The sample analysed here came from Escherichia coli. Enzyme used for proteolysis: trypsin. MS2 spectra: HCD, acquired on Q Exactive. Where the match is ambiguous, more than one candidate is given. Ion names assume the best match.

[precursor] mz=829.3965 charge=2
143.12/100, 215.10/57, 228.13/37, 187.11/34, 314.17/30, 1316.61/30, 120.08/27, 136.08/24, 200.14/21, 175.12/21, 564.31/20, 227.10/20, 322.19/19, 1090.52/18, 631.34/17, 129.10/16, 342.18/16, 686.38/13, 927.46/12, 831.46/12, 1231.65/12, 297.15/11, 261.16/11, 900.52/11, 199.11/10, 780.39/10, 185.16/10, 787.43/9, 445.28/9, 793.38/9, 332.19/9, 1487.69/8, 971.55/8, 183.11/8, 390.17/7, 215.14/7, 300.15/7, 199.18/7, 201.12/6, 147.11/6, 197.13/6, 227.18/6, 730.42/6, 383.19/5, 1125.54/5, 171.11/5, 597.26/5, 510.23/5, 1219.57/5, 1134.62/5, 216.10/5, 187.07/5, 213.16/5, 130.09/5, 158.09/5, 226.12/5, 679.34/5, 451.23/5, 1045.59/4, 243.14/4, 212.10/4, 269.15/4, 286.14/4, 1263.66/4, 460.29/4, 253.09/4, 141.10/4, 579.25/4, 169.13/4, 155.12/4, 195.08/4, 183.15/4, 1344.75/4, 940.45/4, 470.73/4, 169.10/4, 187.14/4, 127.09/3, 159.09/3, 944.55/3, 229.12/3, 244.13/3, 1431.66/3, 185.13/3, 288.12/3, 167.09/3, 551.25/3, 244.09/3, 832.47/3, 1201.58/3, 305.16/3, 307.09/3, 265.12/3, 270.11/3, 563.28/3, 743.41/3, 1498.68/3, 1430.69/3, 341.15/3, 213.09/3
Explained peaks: 175.12 = y1, 322.19 = y2, 451.23 = y3, 564.31 = y4, 679.34 = y5, 780.39 = y6, 927.46 = y7, 1090.52 = y8, 1219.57 = y9, 1316.61 = y10, 1487.69 = y12, 171.11 = b1, 228.13 = b2, 342.18 = b3, 158.09 = y1-NH3, 305.16 = y2-NH3, 551.25 = b5-NH3, 143.12 = a1, 200.14 = a2, 199.11 = PE-CO internal, 201.12 = DI-CO internal, 212.10 = NP internal, 215.14 = IE-CO internal, 227.10 = PE internal, 229.12 = DI internal, 243.14 = IE internal, 341.15 = NPE internal, 390.17 = PEY internal, 120.08 = immonium F, 136.08 = immonium Y
Proposed peptides: {"(cam)-IGNPEYFTDIEFR": 0.85}
Modifications: carbamidomethylation on the N-terminus; Chemical formula: C76H108N18O24; Precursor mass error: +0.0 ppm; Bond coverage: 12 of 12; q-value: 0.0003; Order not shown by the fragments: none